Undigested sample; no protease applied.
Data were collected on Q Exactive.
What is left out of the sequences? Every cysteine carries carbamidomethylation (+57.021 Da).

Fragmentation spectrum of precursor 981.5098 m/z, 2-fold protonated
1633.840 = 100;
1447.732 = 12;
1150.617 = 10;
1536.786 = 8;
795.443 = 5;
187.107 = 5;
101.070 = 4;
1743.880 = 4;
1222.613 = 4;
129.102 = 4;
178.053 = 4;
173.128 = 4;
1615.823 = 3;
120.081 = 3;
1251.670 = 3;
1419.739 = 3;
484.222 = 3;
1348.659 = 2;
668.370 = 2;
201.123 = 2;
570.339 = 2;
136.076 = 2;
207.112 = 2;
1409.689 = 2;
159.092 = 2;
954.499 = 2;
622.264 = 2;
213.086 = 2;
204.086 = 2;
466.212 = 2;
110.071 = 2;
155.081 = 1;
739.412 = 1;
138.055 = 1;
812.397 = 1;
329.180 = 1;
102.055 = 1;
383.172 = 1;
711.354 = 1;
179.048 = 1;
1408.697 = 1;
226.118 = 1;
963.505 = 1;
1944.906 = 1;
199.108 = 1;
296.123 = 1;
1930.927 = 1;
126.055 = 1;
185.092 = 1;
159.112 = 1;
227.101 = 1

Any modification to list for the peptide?
No, none.

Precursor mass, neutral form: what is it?
A neutral mass of 1961.005 Da follows from (m/z − 1.00728) × 2.

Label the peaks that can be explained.
187.107 y2 +PA, 668.370 y6, 739.412 y7 +A, 954.499 y9 +SQ, 1150.617 y11 +PV, 1251.670 y12 +T, 1536.786 y15 +PGM, 1633.840 y16 +P, 201.123 b2 +SL, 329.180 b3 +Q, 711.354 b7, 812.397 b8 +T, 1615.823 y16-H2O, 1743.880 y17-H2O, 173.128 a2, 155.081 internal PG, 199.108 internal TP, 226.118 internal QP, 383.172 internal PPGM, 484.222 internal PPGMT, 101.070 Imm-Q, 102.055 Imm-E

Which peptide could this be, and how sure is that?
SLQPPGMTPVSQAPREVPA - 99%

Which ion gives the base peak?
The m/z 1633.840 peak is y16, meaning the last 16 residues (PPGMTPVSQAPREVPA), charge 1+.

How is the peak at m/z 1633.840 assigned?
Peak at m/z 1633.840, assigned y16: the last 16 residues (PPGMTPVSQAPREVPA), charge 1+.